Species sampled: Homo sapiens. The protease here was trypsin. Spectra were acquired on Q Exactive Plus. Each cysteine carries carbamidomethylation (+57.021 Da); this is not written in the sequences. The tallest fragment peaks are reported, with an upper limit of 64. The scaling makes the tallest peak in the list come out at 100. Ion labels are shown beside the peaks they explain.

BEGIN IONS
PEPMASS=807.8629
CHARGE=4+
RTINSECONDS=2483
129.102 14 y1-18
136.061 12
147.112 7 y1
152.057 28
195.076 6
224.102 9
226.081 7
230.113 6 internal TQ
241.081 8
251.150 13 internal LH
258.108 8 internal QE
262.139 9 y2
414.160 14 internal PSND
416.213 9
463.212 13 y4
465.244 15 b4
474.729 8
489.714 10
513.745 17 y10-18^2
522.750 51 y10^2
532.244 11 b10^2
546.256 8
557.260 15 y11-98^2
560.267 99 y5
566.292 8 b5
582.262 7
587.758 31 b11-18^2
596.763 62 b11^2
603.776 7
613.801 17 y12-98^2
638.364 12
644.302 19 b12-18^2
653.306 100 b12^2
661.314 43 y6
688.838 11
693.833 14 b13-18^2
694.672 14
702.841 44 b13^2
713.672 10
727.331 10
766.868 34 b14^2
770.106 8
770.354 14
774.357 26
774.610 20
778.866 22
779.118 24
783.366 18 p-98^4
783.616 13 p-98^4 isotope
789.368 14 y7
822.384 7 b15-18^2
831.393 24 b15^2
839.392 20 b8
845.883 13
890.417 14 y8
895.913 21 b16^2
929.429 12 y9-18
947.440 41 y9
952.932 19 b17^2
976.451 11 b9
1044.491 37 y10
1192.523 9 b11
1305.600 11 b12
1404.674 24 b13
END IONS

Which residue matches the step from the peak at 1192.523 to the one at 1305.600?
The interval measures 113.077 and matches leucine or isoleucine (L/I), residue mass 113.084.

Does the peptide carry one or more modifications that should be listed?
Yes. Reportable: phosphorylation on S19.

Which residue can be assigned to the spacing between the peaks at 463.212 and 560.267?
With a residue mass of 97.053, proline (P) matches the gap of 97.055.

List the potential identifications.
VDLHTSGEHSELVQEENLS[+79.9663]PGTQTPSNDK (confidence 0.99)